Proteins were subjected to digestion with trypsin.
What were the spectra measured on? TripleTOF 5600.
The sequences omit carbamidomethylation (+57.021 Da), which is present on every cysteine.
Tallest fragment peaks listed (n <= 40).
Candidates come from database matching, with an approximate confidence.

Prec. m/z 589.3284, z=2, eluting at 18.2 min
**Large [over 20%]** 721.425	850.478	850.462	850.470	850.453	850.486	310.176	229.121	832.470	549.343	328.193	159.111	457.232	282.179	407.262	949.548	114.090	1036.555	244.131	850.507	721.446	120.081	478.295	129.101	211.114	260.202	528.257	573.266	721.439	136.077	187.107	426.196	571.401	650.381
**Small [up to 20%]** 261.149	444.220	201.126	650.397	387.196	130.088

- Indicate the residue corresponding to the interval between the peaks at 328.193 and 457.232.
  The residue matching the gap of 129.039 is glutamate (E), residue mass 129.043.

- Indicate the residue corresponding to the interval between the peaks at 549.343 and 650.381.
  The separation is 101.038, consistent with threonine (T) at residue mass 101.048.

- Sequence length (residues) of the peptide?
  It contains 11 residues.

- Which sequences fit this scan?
    (+42.01)-VSVEATAAFLK 99%

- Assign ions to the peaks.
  [(721.425, "y7"), (850.470, "y8"), (310.176, "b3-H2O"), (229.121, "b2"), (832.470, "y8-H2O"), (549.343, "y5"), (328.193, "b3"), (457.232, "b4"), (407.262, "y3"), (949.548, "y9"), (114.090, "a1"), (1036.555, "y10"), (244.131, "internal ATA"), (120.081, "immonium F"), (478.295, "y4"), (129.101, "y1-H2O"), (528.257, "b5"), (187.107, "internal SV"), (650.381, "y6"), (201.126, "a2"), (130.088, "y1-NH3")]

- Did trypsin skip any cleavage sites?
  None were missed.